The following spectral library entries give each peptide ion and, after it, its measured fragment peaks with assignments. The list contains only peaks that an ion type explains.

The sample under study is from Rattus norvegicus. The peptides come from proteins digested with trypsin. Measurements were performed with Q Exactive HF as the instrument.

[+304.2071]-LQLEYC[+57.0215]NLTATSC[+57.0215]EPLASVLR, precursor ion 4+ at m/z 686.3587
[136.0757, 25] [imm Y]
[173.0921, 4] [int TA]
[175.1190, 9] [y(1)]
[183.1492, 8] [int PL-28]
[211.1441, 4] [int PL]
[275.0804, 7] [int C[+57.0215]N]
[290.0806, 3] [int C[+57.0215]E]
[305.2147, 4] [cleaved tag]
[418.2987, 16] [b(1)]
[474.3035, 13] [y(4)]
[545.3405, 19] [y(5)]
[546.3582, 39] [b(2)]
[658.4248, 9] [y(6)]
[659.4409, 32] [b(3)]
[755.4777, 100] [y(7)]
[760.4891, 4] [a(4)]
[788.4839, 66] [b(4)]
[884.5206, 12] [y(8)]
[951.5479, 27] [b(5)]
[1044.5500, 11] [y(9)]
[1083.5763, 7] [a(6)]
[1111.5747, 8] [b(6)]
[1131.5826, 12] [y(10)]
[1225.6208, 10] [b(7)]
[1232.6299, 10] [y(11)]
[1422.7339, 7] [b(9)-17]
[1439.7528, 5] [b(9)]
ID confidence: near certain, 99%

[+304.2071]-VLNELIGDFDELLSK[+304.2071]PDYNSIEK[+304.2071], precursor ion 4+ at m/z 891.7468
[120.0807, 25] [imm F]
[136.0755, 7] [imm Y]
[245.0766, 8] [int DE]
[263.1024, 9] [int DF]
[286.1396, 6] [int IGD]
[305.2143, 15] [cleaved tag]
[392.1451, 8] [int FDE]
[404.2827, 16] [b(1)]
[435.1509, 12] [int GDFD]
[451.3198, 21] [y(1)]
[502.3311, 33] [int SK[+304.2071]-18]
[517.3669, 12] [b(2)]
[520.3414, 11] [int SK[+304.2071]]
[580.3630, 36] [y(2)]
[631.4103, 17] [b(3)]
[693.4470, 11] [y(3)]
[760.4526, 87] [b(4)]
[780.4791, 11] [y(4)]
[873.5364, 100] [b(5)]
[894.5188, 6] [y(5)]
[986.6205, 70] [b(6)]
[1043.6421, 11] [b(7)]
[1057.5854, 7] [y(6)]
[1158.6691, 18] [b(8)]
[1269.6649, 43] [y(8)]
[1305.7379, 5] [b(9)]
[1701.9670, 24] [y(9)]
[1770.9807, 6] [y(10)-18]
[1788.9987, 47] [y(10)]
[1902.0831, 29] [y(11)]
[2015.1669, 9] [y(12)]
[2259.2388, 6] [y(14)]
[2277.2976, 6] [b(15)-18]
[2295.3108, 6] [b(15)]
ID confidence: near certain, 99%

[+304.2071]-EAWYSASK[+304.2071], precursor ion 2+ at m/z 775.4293
[305.2142, 13] [cleaved tag]
[434.2564, 24] [b(1)]
[451.3197, 16] [y(1)]
[505.2939, 23] [b(2)]
[538.3517, 14] [y(2)]
[609.3879, 11] [y(3)]
[663.3781, 12] [a(3)]
[691.3728, 25] [b(3)]
[696.4204, 25] [y(4)]
[826.4418, 6] [a(4)]
[854.4360, 19] [b(4)]
[859.4837, 22] [y(5)]
[941.4693, 14] [b(5)]
[994.4955, 6] [b(6)-18]
[1012.5048, 11] [b(6)]
[1045.5631, 13] [y(6)]
[1099.5378, 7] [b(7)]
[1116.6017, 13] [y(7)]
[1549.8474, 100] [parent]
ID confidence: near certain, 99%

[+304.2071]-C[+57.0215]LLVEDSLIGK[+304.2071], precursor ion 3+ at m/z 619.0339
[305.2146, 18] [cleaved tag]
[451.3201, 79] [y(1)]
[465.2454, 15] [b(1)]
[491.3152, 14] [y(2)-17]
[508.3426, 80] [y(2)]
[578.3290, 40] [b(2)]
[621.4254, 46] [y(3)]
[691.4136, 100] [b(3)]
[790.4819, 58] [b(4)]
[919.5242, 11] [b(5)]
[1034.5511, 16] [b(6)]
[1103.5735, 33] [b(7)-18]
[1121.5833, 17] [b(7)]
ID confidence: near certain, 99%

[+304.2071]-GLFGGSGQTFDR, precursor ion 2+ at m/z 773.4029
[120.0808, 4] [imm F]
[175.1190, 25] [y(1)]
[305.2145, 4] [cleaved tag]
[362.2360, 7] [b(1)]
[447.3251, 3] [a(2)]
[475.3200, 7] [b(2)]
[622.3886, 5] [b(3)]
[736.4317, 4] [b(5)]
[823.4642, 3] [b(6)]
[880.4856, 3] [b(7)]
[924.4169, 9] [y(9)]
[1008.5434, 4] [b(8)]
[1071.4858, 8] [y(10)]
[1109.5958, 3] [b(9)]
[1184.5679, 4] [y(11)]
[1545.7969, 100] [parent]
ID confidence: near certain, 99%